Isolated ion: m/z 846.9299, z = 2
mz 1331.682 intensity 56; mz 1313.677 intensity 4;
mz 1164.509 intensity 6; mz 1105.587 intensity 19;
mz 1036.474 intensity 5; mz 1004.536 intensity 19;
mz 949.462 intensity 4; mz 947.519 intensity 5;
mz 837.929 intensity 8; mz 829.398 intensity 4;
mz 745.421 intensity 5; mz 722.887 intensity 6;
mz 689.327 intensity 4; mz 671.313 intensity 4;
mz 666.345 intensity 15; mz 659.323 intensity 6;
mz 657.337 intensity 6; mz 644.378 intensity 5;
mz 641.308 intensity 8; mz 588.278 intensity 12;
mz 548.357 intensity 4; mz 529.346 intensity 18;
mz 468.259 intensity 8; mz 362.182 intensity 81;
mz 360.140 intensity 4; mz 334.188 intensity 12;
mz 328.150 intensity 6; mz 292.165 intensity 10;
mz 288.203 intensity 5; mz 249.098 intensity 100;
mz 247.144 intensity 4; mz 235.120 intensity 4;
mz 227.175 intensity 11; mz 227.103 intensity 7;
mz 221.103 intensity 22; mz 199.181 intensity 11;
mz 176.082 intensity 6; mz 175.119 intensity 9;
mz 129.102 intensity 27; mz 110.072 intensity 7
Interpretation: [Gln->pyro-Glu]-QHLPETGTTTDQLLR - 99%
Theoretical neutral mass: 1691.8479 Da; Error: -1.5 ppm; Bond coverage: 10 of 14; Organism: Homo sapiens; Measured neutral mass: 1691.845 Da
Peak assignments: b2+ at 249.10; b3+ at 362.18; y12+ at 1331.68; a2+ at 221.10; y9+ at 1004.54; y10+ at 1105.59; y4+ at 529.35; y12++ at 666.35; b5+ at 588.28; a3+ at 334.19; LL internal at 227.18; LL-CO internal at 199.18; y1+ at 175.12; parent-H2O++ at 837.93; PE internal at 227.10; Imm-H at 110.07; y12-H2O++ at 657.34; PET internal at 328.15; y13++ at 722.89; b11+ at 1164.51; y6+ at 745.42; y2+ at 288.20; y5+ at 644.38; y8+ at 947.52; b6-H2O+ at 671.31; b6+ at 689.33; y12-H2O+ at 1313.68

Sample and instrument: Origin (species): Homo sapiens. The data were collected using HCD fragmentation.